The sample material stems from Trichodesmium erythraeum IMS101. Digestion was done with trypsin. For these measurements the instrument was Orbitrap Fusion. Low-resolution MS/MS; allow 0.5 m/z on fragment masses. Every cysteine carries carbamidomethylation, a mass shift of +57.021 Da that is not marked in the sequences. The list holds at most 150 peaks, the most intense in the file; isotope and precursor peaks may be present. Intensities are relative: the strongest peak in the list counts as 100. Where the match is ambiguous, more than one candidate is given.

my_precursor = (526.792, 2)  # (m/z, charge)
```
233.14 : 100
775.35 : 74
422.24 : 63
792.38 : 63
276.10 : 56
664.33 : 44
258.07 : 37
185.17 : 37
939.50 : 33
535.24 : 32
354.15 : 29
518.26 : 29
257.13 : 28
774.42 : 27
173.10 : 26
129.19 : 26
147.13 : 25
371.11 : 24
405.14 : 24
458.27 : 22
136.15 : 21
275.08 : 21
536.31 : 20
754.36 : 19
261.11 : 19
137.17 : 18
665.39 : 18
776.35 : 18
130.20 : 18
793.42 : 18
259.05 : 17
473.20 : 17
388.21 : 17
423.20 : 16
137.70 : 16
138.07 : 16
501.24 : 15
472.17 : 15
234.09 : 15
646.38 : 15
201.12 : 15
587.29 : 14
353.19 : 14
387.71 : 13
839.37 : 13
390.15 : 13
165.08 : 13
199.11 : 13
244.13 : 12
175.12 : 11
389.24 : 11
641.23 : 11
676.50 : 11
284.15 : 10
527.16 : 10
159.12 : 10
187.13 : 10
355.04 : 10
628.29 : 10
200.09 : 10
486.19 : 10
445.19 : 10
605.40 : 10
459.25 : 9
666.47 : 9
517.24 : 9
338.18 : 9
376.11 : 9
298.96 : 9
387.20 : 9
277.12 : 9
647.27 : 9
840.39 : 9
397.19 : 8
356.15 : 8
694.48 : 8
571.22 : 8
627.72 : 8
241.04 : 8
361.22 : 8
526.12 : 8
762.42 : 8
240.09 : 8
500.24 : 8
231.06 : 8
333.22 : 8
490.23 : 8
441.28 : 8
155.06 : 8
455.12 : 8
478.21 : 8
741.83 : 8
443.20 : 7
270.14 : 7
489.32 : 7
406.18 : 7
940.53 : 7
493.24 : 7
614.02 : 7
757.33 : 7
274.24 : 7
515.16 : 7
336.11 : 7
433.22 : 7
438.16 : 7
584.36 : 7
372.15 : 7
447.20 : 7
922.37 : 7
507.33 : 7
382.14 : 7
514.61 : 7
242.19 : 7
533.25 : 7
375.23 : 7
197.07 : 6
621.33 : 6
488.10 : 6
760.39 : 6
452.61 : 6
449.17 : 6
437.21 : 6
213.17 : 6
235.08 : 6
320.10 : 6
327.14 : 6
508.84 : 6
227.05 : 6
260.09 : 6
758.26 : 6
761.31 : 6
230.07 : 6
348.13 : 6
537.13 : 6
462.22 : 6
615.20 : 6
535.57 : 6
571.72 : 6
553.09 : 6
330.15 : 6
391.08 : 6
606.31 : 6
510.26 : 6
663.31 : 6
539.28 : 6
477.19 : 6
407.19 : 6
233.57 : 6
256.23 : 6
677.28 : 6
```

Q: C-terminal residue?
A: Lysine, symbol K.

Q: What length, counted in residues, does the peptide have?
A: It contains 8 residues.

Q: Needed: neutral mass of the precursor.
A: Taking the proton mass 1.00728 off the m/z and then multiplying by 2 gives 1051.569 Da.

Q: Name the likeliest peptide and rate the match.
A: LFQELFQK
ID confidence: 0.99
Could also be: none found

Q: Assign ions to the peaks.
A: [(233.14, "a2"), (775.35, "y6-NH3"), (422.24, "y3"), (792.38, "y6"), (664.33, "y5"), (258.07, "y2-NH3"), (939.50, "y7"), (535.24, "y4"), (257.13, "y2-H2O"), (774.42, "y6-H2O"), (147.13, "y1"), (371.11, "b3-H2O"), (405.14, "y3-NH3"), (275.08, "y2"), (261.11, "b2"), (665.39, "y5 isotope"), (776.35, "y6-NH3 isotope"), (793.42, "y6 isotope"), (423.20, "y3 isotope"), (501.24, "b4-NH3"), (361.22, "a3"), (500.24, "b4-H2O"), (490.23, "a4"), (406.18, "y3-NH3 isotope"), (940.53, "y7 isotope"), (760.39, "b6-H2O")]